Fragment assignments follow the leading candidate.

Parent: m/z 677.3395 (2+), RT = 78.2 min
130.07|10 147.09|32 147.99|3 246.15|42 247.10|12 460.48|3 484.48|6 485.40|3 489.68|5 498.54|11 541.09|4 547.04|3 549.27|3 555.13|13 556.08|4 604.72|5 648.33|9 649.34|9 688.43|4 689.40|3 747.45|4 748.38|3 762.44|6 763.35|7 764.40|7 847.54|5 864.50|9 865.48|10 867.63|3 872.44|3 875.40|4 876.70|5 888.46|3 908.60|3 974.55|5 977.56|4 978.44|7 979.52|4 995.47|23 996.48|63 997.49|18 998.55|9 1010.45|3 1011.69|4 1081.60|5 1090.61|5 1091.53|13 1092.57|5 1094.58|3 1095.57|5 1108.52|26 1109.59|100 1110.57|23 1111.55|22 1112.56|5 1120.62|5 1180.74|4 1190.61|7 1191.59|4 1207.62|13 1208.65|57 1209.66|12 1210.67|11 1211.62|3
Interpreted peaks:
130.07 y1-NH3
147.09 y1
246.15 y2
549.27 b5
648.33 b6
688.43 y6-H2O
763.35 b7
847.54 b8-NH3
864.50 b8
977.56 b9-H2O
978.44 b9-NH3
979.52 b9-NH3 13C
995.47 b9
1090.61 b10-H2O
1091.53 b10-NH3
1092.57 b10-NH3 13C
1108.52 b10
1190.61 b11-NH3
1191.59 b11-NH3 13C
1207.62 b11
Peptide call: FSADKVDTMIVQ
Confidence in the match: 99%
Modified residues: none | Monoisotopic mass: 1352.6646 Da | Organism: Homo sapiens | Neutral mass: 1352.664 Da

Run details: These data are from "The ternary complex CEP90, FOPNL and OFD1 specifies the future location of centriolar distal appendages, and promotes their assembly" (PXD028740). Sample from Homo sapiens. The sample: strain: HEK293 Flp-In T-REx; material: centrosome-nucleus complexes; extract: streptavidin pull-down (BioID). The proteins were cleaved with trypsin. Measured on Orbitrap Fusion (CID). Fragment masses are of low resolution, good to about 0.5 m/z.